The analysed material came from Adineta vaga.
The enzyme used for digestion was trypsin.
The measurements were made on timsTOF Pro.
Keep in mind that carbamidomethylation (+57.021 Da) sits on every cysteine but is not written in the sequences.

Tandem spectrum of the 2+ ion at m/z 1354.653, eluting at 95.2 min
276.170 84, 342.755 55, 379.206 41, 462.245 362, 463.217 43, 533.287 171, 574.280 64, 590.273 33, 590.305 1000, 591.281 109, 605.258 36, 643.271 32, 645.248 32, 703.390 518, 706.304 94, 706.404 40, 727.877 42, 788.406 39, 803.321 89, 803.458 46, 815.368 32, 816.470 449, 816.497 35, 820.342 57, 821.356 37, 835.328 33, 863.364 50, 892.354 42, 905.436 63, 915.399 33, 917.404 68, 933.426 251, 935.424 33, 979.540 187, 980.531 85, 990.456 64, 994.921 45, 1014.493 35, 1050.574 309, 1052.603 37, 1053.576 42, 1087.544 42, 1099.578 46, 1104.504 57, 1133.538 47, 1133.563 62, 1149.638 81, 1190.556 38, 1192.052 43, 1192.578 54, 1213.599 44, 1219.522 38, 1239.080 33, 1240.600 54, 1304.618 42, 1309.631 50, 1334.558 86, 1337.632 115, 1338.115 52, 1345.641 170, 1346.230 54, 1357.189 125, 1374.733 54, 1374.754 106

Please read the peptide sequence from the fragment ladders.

Precursor m/z 1354.653, charge 2+, neutral mass 2707.291 Da.

y series (read from the C-terminus; start 19.018, water plus a proton):
y2 276.170: +257.152 = a gap consistent with E + K, or R + T
y3 462.245: +186.075 = W
y4 533.287: +71.042 = A
y5 590.305: +57.018 = G
y6 703.390: +113.085 = L/I
y7 816.470: +113.080 = L/I
y8 979.540: +163.070 = Y
y9 1050.574: +71.034 = A
y10 1149.638: +99.064 = V
y12 1374.754: +225.116 = a gap consistent with P + Q
Intact peptide (MH+) less the final y ion: 1333.54 = a gap, left open

Series: b; read from: N-terminus; start: a proton (1.007):
b? 591.281: +590.274 = a gap, left open
b? 706.304: +115.023 = D
b? 820.342: +114.038 = N
b? 933.426: +113.084 = L/I
b? 990.456: +57.030 = G
b? 1104.504: +114.048 = N
b? 1219.522: +115.018 = D
b? 1334.558: +115.036 = D

Result: <590.274>DNLGNDD<225.116>VAYLLGAW<257.152>, incomplete where a mass is shown. Any L could be I.

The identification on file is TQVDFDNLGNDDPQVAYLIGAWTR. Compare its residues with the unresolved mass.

- TQVDF: calculated 590.270, observed 590.274
- PQ: calculated 225.111, observed 225.116
- TR: calculated 257.149, observed 257.152
The peptide's calculated mass is 2707.288 Da.

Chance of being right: 0.99
Peak assignments:
- 590.305: y5
- 703.390: y6
- 816.470: y7
- 462.245: y3
- 1050.574: y9
- 933.426: b8
- 979.540: y8
- 533.287: y4
- 1345.641: p-H2O^2+
- 591.281: b5
- 1374.754: y12
- 706.304: b6
- 803.321: b7-NH3
- 1334.558: b12
- 276.170: y2
- 1149.638: y10
- 990.456: b9
- 905.436: a8
- 820.342: b7
- 1104.504: b10
- 1219.522: b11
- 1190.556: y21^2+